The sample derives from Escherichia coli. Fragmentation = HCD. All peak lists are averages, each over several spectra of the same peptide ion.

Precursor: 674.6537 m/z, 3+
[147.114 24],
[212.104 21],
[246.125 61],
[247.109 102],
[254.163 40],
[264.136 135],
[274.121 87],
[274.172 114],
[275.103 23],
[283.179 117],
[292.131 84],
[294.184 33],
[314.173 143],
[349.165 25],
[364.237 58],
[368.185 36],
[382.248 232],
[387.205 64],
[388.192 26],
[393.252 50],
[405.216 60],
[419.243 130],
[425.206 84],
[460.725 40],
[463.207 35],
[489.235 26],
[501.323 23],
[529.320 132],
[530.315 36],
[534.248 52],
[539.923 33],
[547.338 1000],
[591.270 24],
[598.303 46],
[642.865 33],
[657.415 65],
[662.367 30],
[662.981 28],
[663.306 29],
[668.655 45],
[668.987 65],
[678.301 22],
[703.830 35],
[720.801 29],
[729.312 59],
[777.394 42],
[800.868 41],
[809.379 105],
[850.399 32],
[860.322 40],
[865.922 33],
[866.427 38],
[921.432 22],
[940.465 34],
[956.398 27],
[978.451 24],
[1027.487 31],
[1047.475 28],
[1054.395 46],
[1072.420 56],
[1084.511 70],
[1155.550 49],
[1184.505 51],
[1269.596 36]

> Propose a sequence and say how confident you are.
QYLPNHNAGSYDDPRFK [99%]

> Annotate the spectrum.
ion	m/z
y4	547.338
a2	264.136
y4-18	529.320
y4^2	274.172
y14^2	809.379
b2-18	274.121
b7-18^2	425.206
b2	292.131
y9	1084.511
parent-17^3	668.987
b3-18	387.205
b3	405.216
b13-18^2	729.312
y9-17^2	534.248
y10	1155.550
b5-18	598.303
parent-18^3	668.655
y6	777.394
y14-17^2	800.868
int PR	254.163
b8-18^2	460.725
y15^2 M+1	866.427
y4-17	530.315
b6-18^2	368.185
y11	1269.596
y12^2	703.830
int PNHN	463.207
y7	940.465
y14^3	539.923
y2	294.184
y15^2	865.922
y8	1027.487
y5	662.367
b3-17	388.192
b9-18^2	489.235
int PNH	349.165
b9-17	978.451
int PNHNAG	591.270
y1	147.114
b2-17	275.103
b8-17	921.432
int PN	212.104